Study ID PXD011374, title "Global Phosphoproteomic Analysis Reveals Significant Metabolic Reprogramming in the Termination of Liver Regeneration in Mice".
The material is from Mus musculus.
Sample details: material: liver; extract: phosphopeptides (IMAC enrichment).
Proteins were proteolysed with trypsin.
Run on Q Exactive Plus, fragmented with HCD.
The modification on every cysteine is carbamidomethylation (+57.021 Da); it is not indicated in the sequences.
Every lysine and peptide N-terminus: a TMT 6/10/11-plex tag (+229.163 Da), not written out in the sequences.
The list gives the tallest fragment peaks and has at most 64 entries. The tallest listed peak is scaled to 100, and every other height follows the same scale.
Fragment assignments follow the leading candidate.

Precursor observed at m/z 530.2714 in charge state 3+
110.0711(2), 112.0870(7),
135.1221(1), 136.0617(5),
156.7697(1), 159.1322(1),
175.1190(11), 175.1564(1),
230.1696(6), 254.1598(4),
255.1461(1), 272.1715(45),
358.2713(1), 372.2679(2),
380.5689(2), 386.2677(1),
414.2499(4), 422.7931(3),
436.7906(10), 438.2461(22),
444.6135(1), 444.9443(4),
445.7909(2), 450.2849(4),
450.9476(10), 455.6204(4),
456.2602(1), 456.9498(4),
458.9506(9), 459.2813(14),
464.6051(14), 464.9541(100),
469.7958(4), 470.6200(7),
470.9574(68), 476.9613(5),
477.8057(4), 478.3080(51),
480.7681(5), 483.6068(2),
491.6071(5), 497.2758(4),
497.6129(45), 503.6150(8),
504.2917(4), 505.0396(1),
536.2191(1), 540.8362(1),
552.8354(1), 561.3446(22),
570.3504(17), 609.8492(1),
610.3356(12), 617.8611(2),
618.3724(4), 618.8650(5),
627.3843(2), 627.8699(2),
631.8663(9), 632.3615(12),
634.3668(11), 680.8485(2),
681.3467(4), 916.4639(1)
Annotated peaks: 112.09 is imm R-NH3, 175.12 is y1, 230.17 is whole tag, 254.16 is y2-H2O, 255.15 is y2-NH3, 272.17 is y2, 358.27 is a1, 372.27 is b2 2+, 386.27 is b1, 436.79 is b3 2+, 438.25 is y4-H3PO4, 478.31 is b4-H3PO4 2+, 497.61 is p-H3PO4 3+, 536.22 is y4, 610.34 is b6-H3PO4 2+
Candidates, best first: {"RKET(ph)PS(ph)PR": 0.99}
Chemical formula: C56[13C]8H113N17[15N]2O23P2 | Calculated monoisotopic mass: 1587.7941 Da | Error: -1.1 ppm | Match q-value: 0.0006 | Protein: Serine/arginine repetitive matrix protein 2 (Srrm2, Q8BTI8) | Position in protein: 2686-2693 | Organism: Mus musculus | Precursor neutral mass: 1587.792 Da